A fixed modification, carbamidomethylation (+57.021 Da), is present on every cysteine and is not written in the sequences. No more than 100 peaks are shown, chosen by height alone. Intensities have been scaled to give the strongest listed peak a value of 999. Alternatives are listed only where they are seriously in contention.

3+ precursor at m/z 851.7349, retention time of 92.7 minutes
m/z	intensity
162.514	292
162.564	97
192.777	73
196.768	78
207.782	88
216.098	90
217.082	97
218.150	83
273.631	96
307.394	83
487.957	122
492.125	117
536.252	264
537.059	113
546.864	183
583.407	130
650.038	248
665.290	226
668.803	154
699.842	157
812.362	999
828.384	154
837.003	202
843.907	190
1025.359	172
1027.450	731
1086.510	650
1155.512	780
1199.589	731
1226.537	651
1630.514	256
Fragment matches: 218.150: y2 +AK, 536.252: y5 +SCA, 665.290: y6 +E, 812.362: y7 +F, 1027.450: y9 +SQ, 1155.512: y11 +GA, 1226.537: y12 +A, 1086.510: b10, 1199.589: b11 +L, 699.842: b13²⁺ +QA, 668.803: y13-H2O²⁺, 216.098: internal-SQ, 217.082: internal-SE
Ranking:
* LSELDDRADALQAGASQFESCAAK - fairly confident, 90%
PTMs: only the fixed ones
Molecular formula: C105H169N31O41S
Precursor mass error: +0.6 ppm
Intensity explained: 68%
Bonds covered: 9 of 23
Measured neutral mass: 2552.183 Da

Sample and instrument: Organism of origin: Carassius carassius. Sample details: material: brain; extract: phosphopeptides (TiO2 enrichment). Proteins were subjected to digestion with trypsin. Spectra from Q Exactive.